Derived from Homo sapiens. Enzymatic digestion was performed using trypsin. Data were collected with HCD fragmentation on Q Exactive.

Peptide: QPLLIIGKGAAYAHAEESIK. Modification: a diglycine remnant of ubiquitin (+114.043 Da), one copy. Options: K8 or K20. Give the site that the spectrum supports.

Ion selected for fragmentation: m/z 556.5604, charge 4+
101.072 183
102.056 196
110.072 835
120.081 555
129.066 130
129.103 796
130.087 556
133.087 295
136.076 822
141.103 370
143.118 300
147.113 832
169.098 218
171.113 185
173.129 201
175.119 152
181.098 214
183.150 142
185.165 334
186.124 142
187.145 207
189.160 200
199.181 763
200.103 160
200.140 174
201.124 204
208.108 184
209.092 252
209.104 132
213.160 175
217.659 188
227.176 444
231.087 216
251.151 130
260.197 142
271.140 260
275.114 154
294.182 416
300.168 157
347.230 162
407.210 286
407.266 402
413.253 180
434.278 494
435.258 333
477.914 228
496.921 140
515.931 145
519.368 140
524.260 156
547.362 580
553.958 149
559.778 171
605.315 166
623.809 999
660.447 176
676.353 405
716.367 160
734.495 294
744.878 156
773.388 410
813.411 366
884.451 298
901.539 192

Checked against y1 at 147.113, y12^2 at 623.809 and y6 at 676.353: K8 fits, no fit for K20. The modification lies on K8, hence QPLLIIGK[GG]GAAYAHAEESIK.

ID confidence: 99%
Peak labels: y1 +K = 147.113, y2 +I = 260.197, y3 +S = 347.230, y5 +EE = 605.315, y6 +A = 676.353, y7 +H = 813.411, y7^2 = 407.210, y8 +A = 884.451, y9^2 +Y = 524.260, y10^2 +A = 559.778, y12^2 +GA = 623.809, y13^2 +K[GG] = 744.878, y13^3 = 496.921, y14^2 +G = 773.388, y14^3 = 515.931, y1-H2O = 129.103, y1-NH3 = 130.087, b2-H2O = 208.108, b2-NH3 = 209.092, b4-H2O = 434.278, b4-NH3 = 435.258, b5-H2O = 547.362, b6-H2O = 660.447, a1 = 101.072, internal GA = 129.066, internal IG-CO = 143.118, internal IG = 171.113, internal SI-CO = 173.129, internal LL-CO = 199.181, internal GAA = 200.103, internal SI = 201.124, internal AH = 209.104, internal LL = 227.176, internal GK[GG] = 300.168, internal IGK[GG] = 413.253, immonium E = 102.056, immonium H = 110.072, immonium Y = 136.076